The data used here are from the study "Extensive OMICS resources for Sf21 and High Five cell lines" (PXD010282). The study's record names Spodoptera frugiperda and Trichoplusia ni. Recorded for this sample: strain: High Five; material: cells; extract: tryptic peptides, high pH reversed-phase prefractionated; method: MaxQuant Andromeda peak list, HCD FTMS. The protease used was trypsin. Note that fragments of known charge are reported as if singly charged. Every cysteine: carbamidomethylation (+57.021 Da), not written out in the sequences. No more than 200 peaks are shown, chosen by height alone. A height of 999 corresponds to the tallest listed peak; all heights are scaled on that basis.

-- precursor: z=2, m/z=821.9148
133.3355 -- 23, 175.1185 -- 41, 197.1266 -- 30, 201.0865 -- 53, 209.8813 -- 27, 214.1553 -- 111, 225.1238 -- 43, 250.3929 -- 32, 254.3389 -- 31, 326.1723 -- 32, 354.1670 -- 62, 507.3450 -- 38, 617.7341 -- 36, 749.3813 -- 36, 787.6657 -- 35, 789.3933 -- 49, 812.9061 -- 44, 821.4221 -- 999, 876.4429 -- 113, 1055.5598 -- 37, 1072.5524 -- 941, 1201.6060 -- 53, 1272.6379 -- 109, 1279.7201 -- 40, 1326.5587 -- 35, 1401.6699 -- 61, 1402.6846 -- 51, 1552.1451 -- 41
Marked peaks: y_1 at 175.1185 | internal-PV at 197.1266 | internal-EA at 201.0865 | a_2 at 214.1553 | b_2-NH3 at 225.1238 | internal-EPV at 326.1723 | b_3-NH3 at 354.1670 | b_7-H2O at 749.3813 | y_8 at 789.3933 | p-H2O++ at 812.9061 | y_9 at 876.4429 | y_11 at 1072.5524 | y_12 at 1201.6060 | y_13 at 1272.6379 | y_14 at 1401.6699 | y_14 iso1 at 1402.6846
Ranked matches:
#1 QLEAEPVSCVGGVAAR (0.90)
Elemental formula: C68H115N21O24S
Theoretical neutral mass: 1641.8145 Da
Explained intensity: 57%
Backbone bonds with an ion: 7 of 15
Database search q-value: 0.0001
Protein match: Dystrophin-like (LOC113506467, A0A7E5WY61)
Protein's organism: Trichoplusia ni
Residues the ladder does not order: Q1-L2, P6-V7, C9-A15